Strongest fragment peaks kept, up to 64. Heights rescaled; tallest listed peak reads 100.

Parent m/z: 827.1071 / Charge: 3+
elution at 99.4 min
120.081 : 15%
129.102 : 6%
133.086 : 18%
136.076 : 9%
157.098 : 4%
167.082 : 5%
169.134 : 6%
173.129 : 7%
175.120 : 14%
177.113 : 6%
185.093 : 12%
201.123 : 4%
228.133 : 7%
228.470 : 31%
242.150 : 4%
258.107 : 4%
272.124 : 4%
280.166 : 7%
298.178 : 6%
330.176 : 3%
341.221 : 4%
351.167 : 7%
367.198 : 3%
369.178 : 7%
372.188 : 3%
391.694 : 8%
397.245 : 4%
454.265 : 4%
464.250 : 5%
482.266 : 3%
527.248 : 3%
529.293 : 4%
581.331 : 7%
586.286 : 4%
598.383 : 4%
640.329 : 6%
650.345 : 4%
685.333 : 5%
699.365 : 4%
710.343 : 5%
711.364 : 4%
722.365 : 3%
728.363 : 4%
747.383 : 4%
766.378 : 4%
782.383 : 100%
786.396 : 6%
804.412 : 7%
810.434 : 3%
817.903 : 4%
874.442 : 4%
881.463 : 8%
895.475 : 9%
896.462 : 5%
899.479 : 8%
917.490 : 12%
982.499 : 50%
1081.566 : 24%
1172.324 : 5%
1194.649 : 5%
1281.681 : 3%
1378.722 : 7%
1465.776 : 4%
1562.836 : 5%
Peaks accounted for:
y1 175.120
y5 685.333
y6 782.383
y6++ 391.694
y7 895.475
y8 982.499
y9 1081.566
y10 1194.649
y11 1281.681
y12 1378.722
y13 1465.776
y14 1562.836
b2 201.123
b8 747.383
b9 804.412
b10 917.490
b9-H2O 786.396
b10-H2O 899.479
a2 173.129
int. PS-CO 157.098
int. PS-H2O 167.082
int. PS 185.093
int. LAG 242.150
int. SPS 272.124
int. IPS-H2O 280.166
int. IPS 298.178
int. PSPS 369.178
int. PSLV 397.245
int. PSPSLV 581.331
Imm-F 120.081
Peptide call: LSSTSSLAGIPSPSLVSLPSFFER, 99%
Formula: C112H179N27O36 | Protein: Protein ECT2 (ECT2, Q9H8V3) | Measured neutral mass: 2478.299 Da

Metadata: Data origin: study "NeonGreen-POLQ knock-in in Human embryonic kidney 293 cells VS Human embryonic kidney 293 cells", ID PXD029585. The sample material stems from Homo sapiens. Sample conditions: strain: HEK-293T; material: nuclear extract; extract: mNeonGreen-Trap immunoprecipitation. The protein sample was treated with trypsin for digestion. Instrument: Orbitrap Exploris 480 (fragmentation by HCD).